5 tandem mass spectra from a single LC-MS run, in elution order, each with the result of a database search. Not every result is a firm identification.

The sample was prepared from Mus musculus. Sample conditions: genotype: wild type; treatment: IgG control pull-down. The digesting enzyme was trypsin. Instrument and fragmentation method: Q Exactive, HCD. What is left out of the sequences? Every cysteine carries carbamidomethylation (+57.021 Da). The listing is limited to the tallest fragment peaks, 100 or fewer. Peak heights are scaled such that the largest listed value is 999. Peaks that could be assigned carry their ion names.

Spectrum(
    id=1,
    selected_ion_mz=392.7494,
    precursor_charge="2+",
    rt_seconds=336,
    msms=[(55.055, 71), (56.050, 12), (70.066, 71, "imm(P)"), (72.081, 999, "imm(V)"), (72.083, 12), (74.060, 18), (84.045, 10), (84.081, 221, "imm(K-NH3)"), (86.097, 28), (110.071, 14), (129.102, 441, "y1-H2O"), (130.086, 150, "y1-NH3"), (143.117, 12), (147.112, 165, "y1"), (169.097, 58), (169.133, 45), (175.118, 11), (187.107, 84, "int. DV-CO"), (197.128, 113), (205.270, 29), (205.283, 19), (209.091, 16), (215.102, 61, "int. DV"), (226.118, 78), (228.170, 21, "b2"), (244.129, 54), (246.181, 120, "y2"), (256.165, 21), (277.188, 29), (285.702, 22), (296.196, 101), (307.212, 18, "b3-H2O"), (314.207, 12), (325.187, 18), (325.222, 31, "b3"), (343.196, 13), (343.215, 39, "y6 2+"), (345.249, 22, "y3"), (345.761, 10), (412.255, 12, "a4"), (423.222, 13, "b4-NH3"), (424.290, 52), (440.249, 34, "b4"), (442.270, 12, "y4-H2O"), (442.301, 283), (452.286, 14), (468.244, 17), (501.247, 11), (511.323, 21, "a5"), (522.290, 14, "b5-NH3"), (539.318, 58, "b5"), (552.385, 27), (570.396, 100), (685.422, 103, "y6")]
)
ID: VKPDVVK
Match probability: 0.99
Close rivals: none

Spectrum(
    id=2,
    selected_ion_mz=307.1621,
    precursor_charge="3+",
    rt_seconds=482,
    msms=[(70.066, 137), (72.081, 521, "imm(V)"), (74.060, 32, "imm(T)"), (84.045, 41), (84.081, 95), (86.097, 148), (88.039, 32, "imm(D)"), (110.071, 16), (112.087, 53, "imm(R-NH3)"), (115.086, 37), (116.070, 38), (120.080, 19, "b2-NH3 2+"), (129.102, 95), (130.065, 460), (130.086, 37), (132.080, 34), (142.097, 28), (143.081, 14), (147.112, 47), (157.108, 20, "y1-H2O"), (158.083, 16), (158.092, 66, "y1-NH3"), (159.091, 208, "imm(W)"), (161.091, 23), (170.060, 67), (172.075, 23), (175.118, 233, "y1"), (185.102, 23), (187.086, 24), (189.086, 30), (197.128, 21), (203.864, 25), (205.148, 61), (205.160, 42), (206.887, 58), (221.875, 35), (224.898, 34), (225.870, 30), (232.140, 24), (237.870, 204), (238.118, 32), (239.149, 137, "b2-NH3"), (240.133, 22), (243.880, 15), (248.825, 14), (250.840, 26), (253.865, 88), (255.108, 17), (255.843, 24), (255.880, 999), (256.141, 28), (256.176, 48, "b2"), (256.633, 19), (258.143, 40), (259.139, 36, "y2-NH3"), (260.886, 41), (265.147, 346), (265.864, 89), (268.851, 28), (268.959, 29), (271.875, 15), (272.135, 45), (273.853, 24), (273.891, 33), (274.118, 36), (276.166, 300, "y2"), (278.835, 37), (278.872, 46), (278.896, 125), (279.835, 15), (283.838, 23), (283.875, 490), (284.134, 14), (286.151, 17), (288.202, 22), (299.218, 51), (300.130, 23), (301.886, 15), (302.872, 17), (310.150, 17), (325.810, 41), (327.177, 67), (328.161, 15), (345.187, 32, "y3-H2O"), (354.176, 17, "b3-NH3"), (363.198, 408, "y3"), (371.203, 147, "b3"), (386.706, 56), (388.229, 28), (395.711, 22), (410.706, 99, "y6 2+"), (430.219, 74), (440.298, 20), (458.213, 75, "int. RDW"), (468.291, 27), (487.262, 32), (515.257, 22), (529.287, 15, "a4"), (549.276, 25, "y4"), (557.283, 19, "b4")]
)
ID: VRDWSTR
Match probability: 0.99
Close rivals: none

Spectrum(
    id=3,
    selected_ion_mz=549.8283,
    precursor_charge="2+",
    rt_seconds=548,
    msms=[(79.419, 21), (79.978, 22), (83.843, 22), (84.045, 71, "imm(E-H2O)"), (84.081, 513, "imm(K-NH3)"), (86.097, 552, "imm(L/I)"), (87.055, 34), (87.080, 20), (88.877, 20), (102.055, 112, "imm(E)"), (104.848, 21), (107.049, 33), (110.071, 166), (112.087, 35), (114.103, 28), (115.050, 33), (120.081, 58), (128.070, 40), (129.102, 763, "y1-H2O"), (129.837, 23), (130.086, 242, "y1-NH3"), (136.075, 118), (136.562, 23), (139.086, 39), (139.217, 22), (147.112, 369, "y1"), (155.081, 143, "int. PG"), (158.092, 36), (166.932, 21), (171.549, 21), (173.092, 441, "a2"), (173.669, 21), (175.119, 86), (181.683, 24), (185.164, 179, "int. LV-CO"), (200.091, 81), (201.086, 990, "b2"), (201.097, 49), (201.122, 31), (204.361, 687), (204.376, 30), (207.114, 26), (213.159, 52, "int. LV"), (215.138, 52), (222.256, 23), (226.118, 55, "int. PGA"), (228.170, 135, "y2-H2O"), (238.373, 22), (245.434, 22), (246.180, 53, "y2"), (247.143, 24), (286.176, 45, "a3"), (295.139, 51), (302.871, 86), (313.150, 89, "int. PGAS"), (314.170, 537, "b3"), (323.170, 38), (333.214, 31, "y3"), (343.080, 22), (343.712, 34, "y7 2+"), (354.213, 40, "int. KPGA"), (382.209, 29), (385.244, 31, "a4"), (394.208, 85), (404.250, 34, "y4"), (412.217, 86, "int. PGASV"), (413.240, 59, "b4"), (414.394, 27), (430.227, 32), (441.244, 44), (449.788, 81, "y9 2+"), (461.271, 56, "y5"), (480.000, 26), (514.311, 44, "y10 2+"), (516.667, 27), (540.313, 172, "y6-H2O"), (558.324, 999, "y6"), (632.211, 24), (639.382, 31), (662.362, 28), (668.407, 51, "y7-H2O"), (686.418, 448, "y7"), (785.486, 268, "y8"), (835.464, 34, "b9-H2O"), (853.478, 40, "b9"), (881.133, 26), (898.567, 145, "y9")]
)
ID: AELVKPGASVK
Match probability: 0.99
Close rivals: none

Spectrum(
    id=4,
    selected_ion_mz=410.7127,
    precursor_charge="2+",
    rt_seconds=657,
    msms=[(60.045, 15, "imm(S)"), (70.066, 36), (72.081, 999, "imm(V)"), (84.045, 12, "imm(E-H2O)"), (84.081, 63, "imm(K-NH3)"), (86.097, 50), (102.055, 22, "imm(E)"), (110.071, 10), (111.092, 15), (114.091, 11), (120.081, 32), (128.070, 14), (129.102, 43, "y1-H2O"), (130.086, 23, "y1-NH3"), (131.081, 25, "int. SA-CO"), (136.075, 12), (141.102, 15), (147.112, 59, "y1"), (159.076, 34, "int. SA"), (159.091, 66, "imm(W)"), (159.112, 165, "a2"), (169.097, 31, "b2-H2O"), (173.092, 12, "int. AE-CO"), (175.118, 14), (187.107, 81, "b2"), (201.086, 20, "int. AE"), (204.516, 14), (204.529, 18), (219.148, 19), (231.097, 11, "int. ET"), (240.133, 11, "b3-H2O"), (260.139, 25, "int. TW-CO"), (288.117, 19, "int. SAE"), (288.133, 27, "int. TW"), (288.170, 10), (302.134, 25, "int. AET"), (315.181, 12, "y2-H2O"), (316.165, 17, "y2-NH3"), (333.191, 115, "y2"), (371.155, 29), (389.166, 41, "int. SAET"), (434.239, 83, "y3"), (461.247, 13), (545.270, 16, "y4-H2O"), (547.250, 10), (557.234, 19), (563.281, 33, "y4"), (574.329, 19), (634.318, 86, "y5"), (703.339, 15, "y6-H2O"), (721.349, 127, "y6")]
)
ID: VSAETWK
Match probability: 0.99
Close rivals: none

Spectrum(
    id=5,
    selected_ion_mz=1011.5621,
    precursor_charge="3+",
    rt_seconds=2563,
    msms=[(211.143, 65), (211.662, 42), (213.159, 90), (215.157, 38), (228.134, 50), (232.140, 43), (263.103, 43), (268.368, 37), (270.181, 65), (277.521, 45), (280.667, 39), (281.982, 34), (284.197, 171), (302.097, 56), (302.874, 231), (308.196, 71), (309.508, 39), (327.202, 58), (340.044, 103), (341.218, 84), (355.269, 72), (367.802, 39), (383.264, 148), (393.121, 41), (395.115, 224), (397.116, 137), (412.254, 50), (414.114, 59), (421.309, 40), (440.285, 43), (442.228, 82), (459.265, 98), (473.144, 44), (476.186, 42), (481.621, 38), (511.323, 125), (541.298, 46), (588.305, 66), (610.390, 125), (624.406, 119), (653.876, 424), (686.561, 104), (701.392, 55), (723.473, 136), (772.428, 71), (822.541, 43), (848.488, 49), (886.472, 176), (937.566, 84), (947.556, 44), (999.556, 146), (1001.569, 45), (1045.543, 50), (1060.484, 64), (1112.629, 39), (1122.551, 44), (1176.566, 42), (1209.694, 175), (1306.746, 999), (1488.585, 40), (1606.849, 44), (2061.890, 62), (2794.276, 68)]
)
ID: no peptide assigned